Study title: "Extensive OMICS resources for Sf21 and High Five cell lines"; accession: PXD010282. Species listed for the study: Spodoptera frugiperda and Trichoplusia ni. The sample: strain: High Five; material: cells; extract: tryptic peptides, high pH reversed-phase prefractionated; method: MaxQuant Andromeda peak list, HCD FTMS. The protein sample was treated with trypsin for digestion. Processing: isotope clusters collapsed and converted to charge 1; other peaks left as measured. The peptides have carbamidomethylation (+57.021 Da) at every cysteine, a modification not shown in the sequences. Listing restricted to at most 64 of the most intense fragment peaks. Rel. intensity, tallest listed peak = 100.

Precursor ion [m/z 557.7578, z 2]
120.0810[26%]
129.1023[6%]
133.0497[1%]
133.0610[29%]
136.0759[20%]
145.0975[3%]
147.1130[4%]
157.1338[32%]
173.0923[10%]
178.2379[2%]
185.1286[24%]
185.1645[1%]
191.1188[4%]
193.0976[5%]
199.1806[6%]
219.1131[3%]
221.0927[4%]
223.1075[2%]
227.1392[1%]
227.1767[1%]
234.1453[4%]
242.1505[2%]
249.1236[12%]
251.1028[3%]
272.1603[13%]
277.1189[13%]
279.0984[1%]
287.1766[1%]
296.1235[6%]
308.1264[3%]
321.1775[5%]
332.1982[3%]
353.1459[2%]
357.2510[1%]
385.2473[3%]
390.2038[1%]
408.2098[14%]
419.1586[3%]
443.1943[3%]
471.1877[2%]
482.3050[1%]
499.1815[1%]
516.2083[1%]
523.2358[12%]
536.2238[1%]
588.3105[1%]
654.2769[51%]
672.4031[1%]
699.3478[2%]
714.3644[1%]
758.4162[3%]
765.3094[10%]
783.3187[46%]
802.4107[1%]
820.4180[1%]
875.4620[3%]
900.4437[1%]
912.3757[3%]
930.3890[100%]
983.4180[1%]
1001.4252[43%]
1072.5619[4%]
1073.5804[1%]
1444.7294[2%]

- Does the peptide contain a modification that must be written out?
  Modifications to report: none.

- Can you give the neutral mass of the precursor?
  With 1.00728 as the proton mass, (m/z − 1.00728) × 2 = 1113.501 Da.

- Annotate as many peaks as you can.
  120.0810 = imm. F; 129.1023 = y1-H2O; 147.1130 = y1; 157.1338 = a2; 185.1286 = b2; 191.1188 = int(AF-CO); 219.1131 = int(AF); 234.1453 = y2; 249.1236 = int(FE-CO); 277.1189 = int(FE); 321.1775 = y3; 332.1982 = b3; 408.2098 = y4; 523.2358 = y5; 654.2769 = y6; 765.3094 = y7-H2O; 783.3187 = y7; 912.3757 = y8-H2O; 930.3890 = y8; 983.4180 = y9-H2O; 1001.4252 = y9

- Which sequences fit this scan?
  #1 LAFEMDSSSK: almost certain

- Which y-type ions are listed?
  y1, y2, y3, y4, y5, y6, y7, y8 and y9.

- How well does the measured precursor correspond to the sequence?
  Theory gives m/z 557.7579; the error is then -0.2 ppm.

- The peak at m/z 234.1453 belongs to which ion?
  That peak, m/z 234.1453, is y2: the last 2 residues (SK), charge 1+.

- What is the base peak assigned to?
  m/z: 930.3890 | Ion: y8 | Description: the last 8 residues (FEMDSSSK), charge 1+